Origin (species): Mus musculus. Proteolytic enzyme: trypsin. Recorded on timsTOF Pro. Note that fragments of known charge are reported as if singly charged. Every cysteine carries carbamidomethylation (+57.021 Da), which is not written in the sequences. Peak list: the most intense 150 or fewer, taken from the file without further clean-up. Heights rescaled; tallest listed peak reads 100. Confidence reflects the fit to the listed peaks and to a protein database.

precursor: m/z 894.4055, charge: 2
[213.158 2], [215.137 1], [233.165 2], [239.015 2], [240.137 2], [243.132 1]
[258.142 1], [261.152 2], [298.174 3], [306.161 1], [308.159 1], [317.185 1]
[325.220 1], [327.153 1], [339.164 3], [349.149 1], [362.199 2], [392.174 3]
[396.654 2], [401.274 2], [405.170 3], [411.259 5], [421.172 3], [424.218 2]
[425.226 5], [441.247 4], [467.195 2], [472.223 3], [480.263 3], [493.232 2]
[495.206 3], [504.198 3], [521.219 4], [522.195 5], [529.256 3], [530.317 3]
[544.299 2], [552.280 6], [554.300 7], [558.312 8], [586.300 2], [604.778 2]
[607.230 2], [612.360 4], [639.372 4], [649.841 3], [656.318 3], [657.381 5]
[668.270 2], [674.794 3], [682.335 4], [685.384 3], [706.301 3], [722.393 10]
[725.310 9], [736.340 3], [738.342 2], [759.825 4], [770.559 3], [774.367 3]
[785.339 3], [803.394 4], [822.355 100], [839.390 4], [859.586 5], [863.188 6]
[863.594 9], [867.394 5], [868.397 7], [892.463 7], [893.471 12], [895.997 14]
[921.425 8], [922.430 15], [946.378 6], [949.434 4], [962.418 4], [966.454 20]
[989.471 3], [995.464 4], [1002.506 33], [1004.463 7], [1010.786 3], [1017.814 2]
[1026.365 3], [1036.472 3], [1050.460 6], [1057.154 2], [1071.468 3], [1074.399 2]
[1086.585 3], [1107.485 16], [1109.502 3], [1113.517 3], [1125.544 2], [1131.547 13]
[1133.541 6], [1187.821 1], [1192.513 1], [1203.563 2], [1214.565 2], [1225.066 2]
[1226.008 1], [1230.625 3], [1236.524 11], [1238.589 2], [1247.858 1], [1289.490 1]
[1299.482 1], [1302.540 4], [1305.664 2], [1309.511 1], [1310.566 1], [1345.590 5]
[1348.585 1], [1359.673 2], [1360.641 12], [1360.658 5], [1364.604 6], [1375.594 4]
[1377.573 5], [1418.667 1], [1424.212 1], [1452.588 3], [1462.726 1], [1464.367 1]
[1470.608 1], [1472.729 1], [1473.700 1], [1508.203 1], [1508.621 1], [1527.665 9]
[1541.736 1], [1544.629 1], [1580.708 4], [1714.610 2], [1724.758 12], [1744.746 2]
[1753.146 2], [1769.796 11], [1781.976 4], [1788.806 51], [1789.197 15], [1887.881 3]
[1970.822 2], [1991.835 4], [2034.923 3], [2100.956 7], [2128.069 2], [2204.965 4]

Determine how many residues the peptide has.
The peptide has 15 residues.

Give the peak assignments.
233.165 is a2; 392.174 is y3; 421.172 is internal YQE; 424.218 is b3; 521.219 is y4; 552.280 is b4; 668.270 is y5; 725.310 is y6; 738.342 is b6; 822.355 is y7; 839.390 is a7; 867.394 is b7; 921.425 is y8; 949.434 is b8-NH3; 966.454 is b8; 1050.460 is y9; 1107.485 is y10; 1236.524 is y11; 1364.604 is y12; 1527.665 is y13

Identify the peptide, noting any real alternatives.
FLYQEGEVPGFECGR (0.99)

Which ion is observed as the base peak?
m/z 822.355 corresponds to y7, i.e. the last 7 residues (PGFECGR), charge 1+.

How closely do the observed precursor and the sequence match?
We calculate m/z 894.4065, so the error is -1.1 ppm.

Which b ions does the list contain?
b3, b4, b6, b7 and b8.